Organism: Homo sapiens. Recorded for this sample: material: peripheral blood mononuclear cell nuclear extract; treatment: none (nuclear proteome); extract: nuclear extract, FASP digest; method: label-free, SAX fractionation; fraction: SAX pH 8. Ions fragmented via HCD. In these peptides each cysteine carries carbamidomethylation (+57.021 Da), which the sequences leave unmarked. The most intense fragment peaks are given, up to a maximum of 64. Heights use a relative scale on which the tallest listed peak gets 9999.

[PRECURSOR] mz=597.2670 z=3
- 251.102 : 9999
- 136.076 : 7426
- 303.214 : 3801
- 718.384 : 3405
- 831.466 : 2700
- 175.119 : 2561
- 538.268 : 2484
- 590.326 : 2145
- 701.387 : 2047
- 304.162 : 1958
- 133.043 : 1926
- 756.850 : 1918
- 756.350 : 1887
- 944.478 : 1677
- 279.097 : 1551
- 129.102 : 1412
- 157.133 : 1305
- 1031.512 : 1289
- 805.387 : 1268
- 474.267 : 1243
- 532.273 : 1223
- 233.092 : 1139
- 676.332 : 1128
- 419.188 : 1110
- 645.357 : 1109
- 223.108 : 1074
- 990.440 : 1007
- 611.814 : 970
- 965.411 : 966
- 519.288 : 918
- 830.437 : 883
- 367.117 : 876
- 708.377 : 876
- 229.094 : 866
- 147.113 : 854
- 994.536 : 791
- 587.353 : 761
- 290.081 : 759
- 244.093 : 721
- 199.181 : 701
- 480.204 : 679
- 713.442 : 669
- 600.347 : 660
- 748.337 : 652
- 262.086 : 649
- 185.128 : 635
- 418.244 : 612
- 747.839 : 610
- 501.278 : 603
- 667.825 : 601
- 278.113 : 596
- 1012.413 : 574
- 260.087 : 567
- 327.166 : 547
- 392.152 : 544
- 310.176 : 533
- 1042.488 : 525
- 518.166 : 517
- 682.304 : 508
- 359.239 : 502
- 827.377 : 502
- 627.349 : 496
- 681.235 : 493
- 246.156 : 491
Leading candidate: DYCENNYIQATDKR 99%
Mods: only the fixed ones; Elemental formula: C74H112N22O28S; Error: +3.0 ppm; Taxon: Homo sapiens
Peak identities:
251.102 → a_2
136.076 → imm(Y)
303.214 → y_2
718.384 → y_6
831.466 → y_7
175.119 → y_1
590.326 → y_5
133.043 → imm(C(cam))
756.850 → y_12++ iso1
756.350 → y_12++
279.097 → b_2
676.332 → y_11++
611.814 → y_10++
519.288 → y_4
229.094 → internal NN
994.536 → y_8
290.081 → internal CE
244.093 → internal EN
748.337 → y_12-NH3++ iso1
262.086 → internal CE-CO
418.244 → y_3
747.839 → y_12-NH3++
501.278 → y_4-H2O
667.825 → y_11-NH3++
278.113 → internal NY
518.166 → internal CENN